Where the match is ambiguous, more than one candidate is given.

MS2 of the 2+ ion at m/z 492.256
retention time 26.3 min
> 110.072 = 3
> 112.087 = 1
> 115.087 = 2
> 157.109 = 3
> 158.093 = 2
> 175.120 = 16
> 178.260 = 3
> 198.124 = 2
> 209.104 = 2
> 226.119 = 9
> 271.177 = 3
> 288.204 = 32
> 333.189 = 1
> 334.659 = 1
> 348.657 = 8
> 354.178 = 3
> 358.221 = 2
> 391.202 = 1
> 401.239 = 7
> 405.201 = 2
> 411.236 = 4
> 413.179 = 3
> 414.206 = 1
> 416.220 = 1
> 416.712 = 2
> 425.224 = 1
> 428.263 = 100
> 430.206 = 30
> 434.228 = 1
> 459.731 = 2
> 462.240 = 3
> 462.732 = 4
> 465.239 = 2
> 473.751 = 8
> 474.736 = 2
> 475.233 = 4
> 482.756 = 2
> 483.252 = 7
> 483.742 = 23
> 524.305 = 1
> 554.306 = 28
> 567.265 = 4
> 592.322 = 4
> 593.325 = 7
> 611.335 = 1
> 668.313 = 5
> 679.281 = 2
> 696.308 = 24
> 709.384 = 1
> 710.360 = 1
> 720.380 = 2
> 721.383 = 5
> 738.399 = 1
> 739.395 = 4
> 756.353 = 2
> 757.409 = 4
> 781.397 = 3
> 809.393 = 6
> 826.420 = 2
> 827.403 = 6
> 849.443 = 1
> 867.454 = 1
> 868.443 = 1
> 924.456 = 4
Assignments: 175.120 (y1+ +R), 288.204 (y2+ +I), 554.306 (y4+ +HE), 827.403 (y7+ +ASD), 414.206 (y7++), 430.206 (b4+), 567.265 (b5+ +H), 696.308 (b6+ +E), 348.657 (b6++), 809.393 (b7+ +I), 405.201 (b7++), 157.109 (y1-H2O+), 158.093 (y1-NH3+), 271.177 (y2-NH3+), 413.179 (b4-NH3+), 679.281 (b6-NH3+), 668.313 (a6+), 781.397 (a7+), 483.252 (p-H2O++), 483.742 (p-NH3++), 110.072 (imm. H), 112.087 (imm. R-NH3)
Best match: RASDHEIR
Assignment confidence: 99%
Modified residues: none | Elemental formula: C39H66N16O14 | Monoisotopic mass: 982.4944 Da | Backbone bonds with an ion: 5 of 7 | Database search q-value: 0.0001 | Source protein: Blue-light-activated histidine kinase (cheRf, Q2JZL7) | Residues: 1068-1075 | Species: Rhizobium etli | Precursor neutral mass: 982.497 Da | Order taken from the database: A2-D4

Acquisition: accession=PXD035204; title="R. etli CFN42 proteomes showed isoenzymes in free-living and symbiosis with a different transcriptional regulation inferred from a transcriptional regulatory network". Taxonomy: Rhizobium etli CFN 42. Enzyme used for proteolysis: trypsin. Spectra were acquired by HCD fragmentation; the instrument was LTQ.